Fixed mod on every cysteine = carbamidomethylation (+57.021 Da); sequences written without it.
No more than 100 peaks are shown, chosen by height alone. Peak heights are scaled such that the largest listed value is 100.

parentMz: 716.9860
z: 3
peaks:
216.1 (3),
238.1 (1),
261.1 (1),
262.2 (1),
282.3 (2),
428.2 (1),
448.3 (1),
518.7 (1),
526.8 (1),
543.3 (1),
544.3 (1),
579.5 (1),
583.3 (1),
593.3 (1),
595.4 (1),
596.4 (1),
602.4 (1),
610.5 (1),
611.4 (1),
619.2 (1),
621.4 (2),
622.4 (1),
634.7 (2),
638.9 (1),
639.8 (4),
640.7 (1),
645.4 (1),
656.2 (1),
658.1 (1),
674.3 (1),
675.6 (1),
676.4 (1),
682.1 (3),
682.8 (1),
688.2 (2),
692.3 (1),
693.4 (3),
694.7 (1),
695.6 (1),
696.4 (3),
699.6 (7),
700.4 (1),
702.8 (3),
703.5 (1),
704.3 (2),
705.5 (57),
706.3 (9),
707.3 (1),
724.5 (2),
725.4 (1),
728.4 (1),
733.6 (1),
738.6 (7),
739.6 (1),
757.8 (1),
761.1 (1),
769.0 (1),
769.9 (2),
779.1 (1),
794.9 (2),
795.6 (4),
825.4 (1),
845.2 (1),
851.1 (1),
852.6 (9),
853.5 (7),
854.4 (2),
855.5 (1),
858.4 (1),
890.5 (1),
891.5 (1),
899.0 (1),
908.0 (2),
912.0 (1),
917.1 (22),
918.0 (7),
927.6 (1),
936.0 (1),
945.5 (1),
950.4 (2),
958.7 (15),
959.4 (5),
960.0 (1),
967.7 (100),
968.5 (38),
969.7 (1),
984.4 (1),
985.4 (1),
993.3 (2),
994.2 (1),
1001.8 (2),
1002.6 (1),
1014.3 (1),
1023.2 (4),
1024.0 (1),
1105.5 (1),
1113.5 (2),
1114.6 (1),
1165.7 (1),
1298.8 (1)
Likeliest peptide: SQTEDIAYKEMEEFWDK
Est. probability: 0.99
Theoretical neutral mass: 2147.9358 Da
Mass error: +0.2 ppm
Matched intensity: 43%
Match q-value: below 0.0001
Residues whose order the peaks leave open: S1-Q2, Y8-E12, E13-K17
Assigned peaks: 216.1 b2 | 702.8 y10++ | 704.3 b12-H2O++ | 724.5 y5 | 725.4 y5 M+1 | 738.6 y11++ | 794.9 y12++ | 852.6 y13++ | 908.0 y14-H2O++ | 917.1 y14++ | 958.7 y15-H2O++ | 967.7 y15++

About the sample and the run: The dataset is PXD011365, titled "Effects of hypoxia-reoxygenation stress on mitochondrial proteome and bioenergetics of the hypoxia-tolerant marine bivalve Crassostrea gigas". The sample was sourced from Magallana gigas. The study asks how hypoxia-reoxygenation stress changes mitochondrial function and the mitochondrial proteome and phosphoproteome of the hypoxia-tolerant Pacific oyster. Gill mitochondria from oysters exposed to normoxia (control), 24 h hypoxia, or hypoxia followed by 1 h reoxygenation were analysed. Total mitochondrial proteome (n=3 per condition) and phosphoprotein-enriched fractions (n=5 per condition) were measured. Protease used: trypsin. Fragments were measured at unit resolution, so match them within 0.5 m/z.